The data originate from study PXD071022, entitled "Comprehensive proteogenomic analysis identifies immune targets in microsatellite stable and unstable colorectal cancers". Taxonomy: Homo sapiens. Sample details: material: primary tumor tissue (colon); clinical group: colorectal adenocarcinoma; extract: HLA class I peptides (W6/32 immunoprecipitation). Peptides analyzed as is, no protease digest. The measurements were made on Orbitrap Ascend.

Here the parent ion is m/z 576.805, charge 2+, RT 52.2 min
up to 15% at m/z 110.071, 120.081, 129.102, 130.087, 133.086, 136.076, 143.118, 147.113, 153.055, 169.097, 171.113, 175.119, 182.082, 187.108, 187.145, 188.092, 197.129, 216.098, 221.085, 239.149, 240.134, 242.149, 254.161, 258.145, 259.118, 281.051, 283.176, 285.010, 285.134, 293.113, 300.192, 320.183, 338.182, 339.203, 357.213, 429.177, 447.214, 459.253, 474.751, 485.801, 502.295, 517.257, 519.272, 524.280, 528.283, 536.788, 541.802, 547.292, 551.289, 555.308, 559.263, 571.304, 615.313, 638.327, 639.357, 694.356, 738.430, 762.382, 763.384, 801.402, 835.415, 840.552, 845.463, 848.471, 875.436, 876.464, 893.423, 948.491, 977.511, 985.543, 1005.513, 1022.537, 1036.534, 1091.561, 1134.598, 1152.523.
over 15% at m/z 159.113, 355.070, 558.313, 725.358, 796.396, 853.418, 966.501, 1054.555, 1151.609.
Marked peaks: 175.12: y1 | 551.29: y4 | 638.33: y5 | 725.36: y6 | 796.40: y7 | 853.42: y8 | 966.50: y9 | 187.11: b2 | 300.19: b3 | 357.21: b4 | 835.42: y8-H2O | 948.49: y9-H2O | 474.75: y9-H2O^2 | 524.28: y10-H2O^2 | 169.10: b2-H2O | 339.20: b4-H2O | 159.11: a2 | 216.10: GAS internal | 242.15: IGA internal | 120.08: Imm-F
Peptide: SVIGASSQFTR
How sure: secure
Mods: none | Elemental formula: C49H81N15O17 | Calculated monoisotopic mass: 1151.5935 Da | Explained intensity: 38% | Bonds covered: 7 of 10 | Protein match: Phosducin-like protein (PDCL, Q13371) | Position in protein: 220-230 | Species: Homo sapiens | Precursor neutral mass: 1151.595 Da | Order not shown by the fragments: S1-V2, Q8-T10